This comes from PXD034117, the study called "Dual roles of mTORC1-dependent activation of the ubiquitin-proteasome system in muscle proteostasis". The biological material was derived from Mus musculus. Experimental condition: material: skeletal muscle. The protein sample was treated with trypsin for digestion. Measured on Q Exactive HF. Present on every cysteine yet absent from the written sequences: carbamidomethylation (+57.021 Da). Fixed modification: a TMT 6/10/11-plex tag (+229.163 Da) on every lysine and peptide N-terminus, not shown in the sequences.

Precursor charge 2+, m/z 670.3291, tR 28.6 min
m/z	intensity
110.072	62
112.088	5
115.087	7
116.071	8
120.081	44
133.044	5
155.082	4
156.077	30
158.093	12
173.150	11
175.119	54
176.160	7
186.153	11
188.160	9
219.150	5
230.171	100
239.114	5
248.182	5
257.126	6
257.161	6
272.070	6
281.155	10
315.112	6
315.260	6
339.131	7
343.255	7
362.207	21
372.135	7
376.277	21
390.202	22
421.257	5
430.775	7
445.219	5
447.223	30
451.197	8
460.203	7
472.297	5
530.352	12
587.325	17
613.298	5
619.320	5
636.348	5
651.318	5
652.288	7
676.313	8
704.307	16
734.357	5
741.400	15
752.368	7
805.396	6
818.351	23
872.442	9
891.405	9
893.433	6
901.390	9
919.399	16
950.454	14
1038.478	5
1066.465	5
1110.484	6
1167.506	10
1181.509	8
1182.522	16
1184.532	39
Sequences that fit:
* CGPCNTFVR [firm]
Error: +4.5 ppm
Bond coverage: 7 of 8
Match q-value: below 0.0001
Protein match: Keratin, type I cuticular Ha3-I (Krt33a, Q8K0Y2)
Residues: 396-404
Taxon: Mus musculus
Measured neutral mass: 1338.644 Da
Stretches of unproven order: P3-C4
Matched peaks: 112.09 -> Imm-R-NH3, 120.08 -> Imm-F, 133.04 -> Imm-C(cam), 158.09 -> y1-NH3, 175.12 -> y1, 230.17 -> cleaved tag, 257.16 -> y2-NH3, 315.11 -> int GPC, 362.21 -> a1, 372.14 -> int PCN, 390.20 -> b1, 421.26 -> y3, 447.22 -> b2, 619.32 -> y5-NH3, 636.35 -> y5, 676.31 -> a4, 704.31 -> b4, 818.35 -> b5, 891.41 -> a6, 893.43 -> y7, 901.39 -> b6-H2O, 919.40 -> b6, 950.45 -> y8, 1038.48 -> a7, 1066.47 -> b7